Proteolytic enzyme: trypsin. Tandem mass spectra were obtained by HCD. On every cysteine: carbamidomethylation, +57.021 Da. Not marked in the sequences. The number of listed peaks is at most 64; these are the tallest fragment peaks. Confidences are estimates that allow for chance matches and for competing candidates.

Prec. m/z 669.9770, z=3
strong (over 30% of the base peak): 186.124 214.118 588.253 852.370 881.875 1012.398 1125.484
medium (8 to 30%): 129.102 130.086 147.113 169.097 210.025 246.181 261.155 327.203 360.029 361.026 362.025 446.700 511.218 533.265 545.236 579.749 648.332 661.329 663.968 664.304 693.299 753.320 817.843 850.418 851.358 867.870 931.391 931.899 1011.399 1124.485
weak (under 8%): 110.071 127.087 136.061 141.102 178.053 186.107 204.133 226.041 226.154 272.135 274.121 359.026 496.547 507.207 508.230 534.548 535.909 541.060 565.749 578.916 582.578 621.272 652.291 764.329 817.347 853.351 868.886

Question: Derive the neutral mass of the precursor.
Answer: 2006.909 Da, from (m/z − 1.00728) × 3.

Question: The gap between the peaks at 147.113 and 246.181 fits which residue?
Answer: With a residue mass of 99.068, valine (V) matches the gap of 99.068.

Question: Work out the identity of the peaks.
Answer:
147.11 y1 +K
246.18 y2 +V
850.42 y7
868.89 y14++
272.14 b2 +RN(+0.98)
648.33 b5 +GRY
446.70 b7++ +ED
511.22 b8++ +E
579.75 b9++ +H
753.32 b12++ +PSY
817.35 b13++ +Q
881.88 b14++ +E
931.39 b15++ +V
129.10 y1-H2O
130.09 y1-NH3
663.97 precursor-H2O+++
664.30 precursor-NH3+++
110.07 immonium H
817.84 b13++ iso1
931.90 b15++ iso1

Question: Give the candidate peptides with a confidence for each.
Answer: RN(+0.98)GRYEDEHPSYQEVK
ID confidence: high

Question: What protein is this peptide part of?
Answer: Leucine-rich repeat-containing protein 7 (LRRC7, Q96NW7), residues 1168 to 1183.

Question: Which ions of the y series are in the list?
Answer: y1, y2, y7 and y14.